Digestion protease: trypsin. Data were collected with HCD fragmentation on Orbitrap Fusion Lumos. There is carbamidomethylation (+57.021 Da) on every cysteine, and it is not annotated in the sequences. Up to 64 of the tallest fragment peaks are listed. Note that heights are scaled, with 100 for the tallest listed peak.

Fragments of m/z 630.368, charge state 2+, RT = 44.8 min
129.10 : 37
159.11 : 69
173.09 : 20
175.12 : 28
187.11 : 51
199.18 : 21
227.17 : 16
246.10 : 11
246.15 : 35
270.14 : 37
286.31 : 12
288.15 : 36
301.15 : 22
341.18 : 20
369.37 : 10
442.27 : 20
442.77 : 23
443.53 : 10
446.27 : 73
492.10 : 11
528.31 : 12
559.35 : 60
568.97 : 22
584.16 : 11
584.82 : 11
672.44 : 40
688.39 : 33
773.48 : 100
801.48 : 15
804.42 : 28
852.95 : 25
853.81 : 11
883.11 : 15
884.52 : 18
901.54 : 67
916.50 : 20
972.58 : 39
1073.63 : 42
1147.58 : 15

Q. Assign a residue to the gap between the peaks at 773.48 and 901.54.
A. A residue mass of 128.06, that of glutamine (Q), matches the observed gap of 128.06.

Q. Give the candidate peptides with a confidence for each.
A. SVTAQTLIGLTR
Assignment confidence: 0.99

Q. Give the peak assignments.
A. a2+ 159.11 | internal TA 173.09 | y1+ 175.12 | b2+ 187.11 | internal LI-CO 199.18 | internal LI 227.17 | b3-H2O+ 270.14 | b3+ 288.15 | internal TAQ 301.15 | b4-H2O+ 341.18 | y8-H2O++ 442.27 | y4+ 446.27 | y10-H2O++ 528.31 | y5+ 559.35 | y6+ 672.44 | y7+ 773.48 | y8-NH3+ 884.52 | y8+ 901.54 | y9+ 972.58 | y10+ 1073.63

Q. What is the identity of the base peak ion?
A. The peak at m/z 773.48 comes from y7+, that is, the last 7 residues (TLIGLTR), charge 1+.